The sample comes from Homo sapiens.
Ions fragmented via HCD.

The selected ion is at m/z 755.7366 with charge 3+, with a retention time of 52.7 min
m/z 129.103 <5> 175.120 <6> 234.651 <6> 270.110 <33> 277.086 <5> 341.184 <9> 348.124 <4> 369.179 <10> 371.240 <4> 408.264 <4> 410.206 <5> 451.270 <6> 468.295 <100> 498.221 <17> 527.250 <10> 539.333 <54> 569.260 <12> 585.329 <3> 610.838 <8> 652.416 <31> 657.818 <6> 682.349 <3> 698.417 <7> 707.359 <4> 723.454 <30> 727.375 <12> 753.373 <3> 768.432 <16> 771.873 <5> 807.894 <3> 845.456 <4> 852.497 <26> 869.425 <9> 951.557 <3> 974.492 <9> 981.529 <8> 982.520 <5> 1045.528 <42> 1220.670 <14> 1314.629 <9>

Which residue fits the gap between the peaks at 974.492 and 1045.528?
The spacing of 71.036 matches alanine (A), whose residue mass is 71.037.

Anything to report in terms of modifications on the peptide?
Yes, the following: oxidation on M7.

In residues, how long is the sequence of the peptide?
Residue count: 21.

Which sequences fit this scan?
KLVDELM[Oxidation]EAPGDVEALAPPVR
Match confidence: almost certain, 99%
Lower-ranked matches: none close

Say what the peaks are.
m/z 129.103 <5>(none) 175.120 <6>(y_1) 234.651 <6>(y_4²⁺) 270.110 <33>(int. PGD) 277.086 <5>(int. M[Oxidation]E) 341.184 <9>(none) 348.124 <4>(int. M[Oxidation]EA) 369.179 <10>(int. PGDV) 371.240 <4>(y_3) 408.264 <4>(none) 410.206 <5>(none) 451.270 <6>(y_4-NH3) 468.295 <100>(y_4) 498.221 <17>(int. PGDVE) 527.250 <10>(none) 539.333 <54>(y_5) 569.260 <12>(int. PGDVEA) 585.329 <3>(b_5) 610.838 <8>(y_12²⁺) 652.416 <31>(y_6) 657.818 <6>(b_12²⁺) 682.349 <3>(none) 698.417 <7>(b_6) 707.359 <4>(b_13²⁺) 723.454 <30>(y_7) 727.375 <12>(none) 753.373 <3>(none) 768.432 <16>(none) 771.873 <5>(b_14²⁺) 807.894 <3>(none) 845.456 <4>(none) 852.497 <26>(y_8) 869.425 <9>(none) 951.557 <3>(y_9) 974.492 <9>(b_8) 981.529 <8>(b_9-CH4SO) 982.520 <5>(none) 1045.528 <42>(b_9) 1220.670 <14>(y_12) 1314.629 <9>(b_12)

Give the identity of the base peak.
The peak at m/z 468.295 belongs to y_4, i.e. the last 4 residues (PPVR), charge 1+.

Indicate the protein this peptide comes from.
Adhesion G protein-coupled receptor E5 (ADGRE5, P48960), residues 303 to 323.

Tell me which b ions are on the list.
b5, b6, b8, b9, b12, b13 and b14.